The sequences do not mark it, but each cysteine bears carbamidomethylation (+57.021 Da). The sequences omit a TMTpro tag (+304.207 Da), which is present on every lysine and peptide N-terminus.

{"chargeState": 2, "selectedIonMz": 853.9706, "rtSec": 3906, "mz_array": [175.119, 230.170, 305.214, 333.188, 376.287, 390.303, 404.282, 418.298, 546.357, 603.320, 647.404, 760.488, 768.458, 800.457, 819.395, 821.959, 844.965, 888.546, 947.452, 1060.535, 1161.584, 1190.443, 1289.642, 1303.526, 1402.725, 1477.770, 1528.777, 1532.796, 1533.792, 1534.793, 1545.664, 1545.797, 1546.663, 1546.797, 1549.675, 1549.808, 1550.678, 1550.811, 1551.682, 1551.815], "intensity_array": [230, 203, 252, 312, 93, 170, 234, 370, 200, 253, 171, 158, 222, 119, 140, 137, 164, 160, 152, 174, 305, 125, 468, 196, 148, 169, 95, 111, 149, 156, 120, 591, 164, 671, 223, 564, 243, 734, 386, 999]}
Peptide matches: {"LQTLQSENSNLR": "99%"}
Calculated monoisotopic mass: 1705.9284 Da
Error: -1.0 ppm
Share of listed intensity explained: 32%
Bonds covered: 7 of 11
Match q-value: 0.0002
From protein: ARF GTPase-activating protein GIT2 (GIT2, Q14161)
Protein positions: 465-476
Precursor neutral mass: 1705.927 Da
Residues the ladder does not order: S6-E7, N8-L11
Peaks accounted for:
175.119: y1
305.214: intact tag
390.303: a1
418.298: b1
546.357: b2
603.320: y5
647.404: b3
760.488: b4
819.395: y7
844.965: prec-H2O^2
888.546: b5
947.452: y8
1060.535: y9
1161.584: y10
1289.642: y11

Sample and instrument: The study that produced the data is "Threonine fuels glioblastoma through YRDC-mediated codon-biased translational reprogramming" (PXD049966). Taxon: Homo sapiens. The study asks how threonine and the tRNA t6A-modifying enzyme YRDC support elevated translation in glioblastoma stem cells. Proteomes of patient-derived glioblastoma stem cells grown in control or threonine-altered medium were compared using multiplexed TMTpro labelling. Sample details: strain: GSC456; material: glioblastoma stem cells; health: glioblastoma; fraction: 04. The proteins underwent trypsin digestion. The measurements used Orbitrap Fusion Lumos as the mass spectrometer and HCD for fragmentation.